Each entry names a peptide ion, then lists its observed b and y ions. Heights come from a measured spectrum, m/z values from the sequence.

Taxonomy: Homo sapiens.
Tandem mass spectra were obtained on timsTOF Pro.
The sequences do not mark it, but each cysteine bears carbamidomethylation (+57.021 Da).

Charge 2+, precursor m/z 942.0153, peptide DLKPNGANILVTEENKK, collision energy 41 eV
	(275.208, 100) "y2"
	(357.213, 69) "b3"
	(389.251, 81) "y3"
	(518.293, 15) "y4"
	(748.384, 74) "y6"
	(1073.620, 74) "y9"
	(1236.695, 15) "b12"
	(1526.817, 40) "y14"

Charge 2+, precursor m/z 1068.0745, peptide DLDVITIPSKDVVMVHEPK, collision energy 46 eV
	(244.166, 34) "y2"
	(344.145, 30) "b3"
	(373.208, 66) "y3"
	(443.214, 76) "b4"
	(510.267, 100) "y4"
	(556.298, 29) "b5"
	(609.336, 50) "y5"
	(657.345, 38) "b6"
	(740.376, 41) "y6"
	(770.429, 23) "b7"
	(867.482, 11) "b8"
	(938.513, 58) "y8"
	(1053.540, 11) "y9"
	(1365.719, 60) "y12"

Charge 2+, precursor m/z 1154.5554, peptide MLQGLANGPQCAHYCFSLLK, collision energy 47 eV
	(430.212, 34) "b4"
	(460.313, 63) "y4"
	(543.296, 64) "b5"
	(614.333, 100) "b6"
	(767.412, 40) "y6"
	(1378.635, 15) "b13"

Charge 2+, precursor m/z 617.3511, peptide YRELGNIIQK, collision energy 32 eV
	(275.171, 71) "y2"
	(388.255, 67) "y3"
	(449.214, 54) "b3"
	(562.298, 43) "b4"
	(619.320, 12) "b5"
	(672.404, 41) "y6"
	(733.363, 67) "b6"
	(846.447, 79) "b7"
	(914.531, 12) "y8"
	(959.531, 100) "b8"
	(1087.589, 58) "b9"

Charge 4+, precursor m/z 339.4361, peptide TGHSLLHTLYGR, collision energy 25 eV
	(232.140, 86) "y2"
	(395.204, 29) "y3"
	(508.288, 16) "y4"
	(609.336, 90) "y5"
	(746.394, 97) "y6"
	(859.478, 100) "y7"

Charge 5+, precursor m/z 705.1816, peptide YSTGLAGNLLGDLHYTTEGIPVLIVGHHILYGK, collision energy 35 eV
	(367.198, 51) "y3"
	(434.245, 76) "y7²⁺"
	(480.282, 52) "y4"
	(512.290, 13) "y9²⁺"
	(522.256, 13) "b5"
	(568.832, 67) "y10²⁺"
	(625.374, 60) "y11²⁺"
	(650.314, 13) "b7"
	(674.909, 100) "y12²⁺"
	(723.435, 51) "y13²⁺"
	(730.425, 38) "y6"
	(764.357, 63) "b8"
	(808.488, 26) "y15²⁺"
	(867.484, 40) "y7"
	(889.441, 11) "b17²⁺"
	(924.505, 28) "y8"
	(982.473, 33) "b19²⁺"
	(1136.657, 30) "y10"

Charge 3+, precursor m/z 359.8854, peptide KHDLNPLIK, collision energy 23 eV
	(260.197, 30) "y2"
	(266.161, 57) "b2"
	(373.281, 57) "y3"
	(381.188, 29) "b3"
	(466.272, 35) "b8²⁺"
	(470.334, 100) "y4"
	(494.272, 46) "b4"
	(608.315, 29) "b5"

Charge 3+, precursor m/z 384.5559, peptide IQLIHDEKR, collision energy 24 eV
	(242.150, 20) "b2"
	(303.214, 8) "y2"
	(342.675, 74) "y5²⁺"
	(355.234, 8) "b3"
	(399.217, 48) "y6²⁺"
	(432.257, 20) "y3"
	(455.759, 27) "y7²⁺"
	(519.788, 8) "y8²⁺"
	(547.283, 100) "y4"
	(684.342, 96) "y5"
	(797.426, 47) "y6"

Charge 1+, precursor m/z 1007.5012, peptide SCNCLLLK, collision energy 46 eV
	(248.070, 47) "b2"
	(260.197, 47) "y2"
	(362.113, 47) "b3"
	(373.281, 31) "y3"
	(486.365, 27) "y4"
	(522.144, 29) "b4"
	(635.228, 74) "b5"
	(646.396, 10) "y5"
	(748.312, 100) "b6"
	(760.439, 36) "y6"
	(861.396, 34) "b7"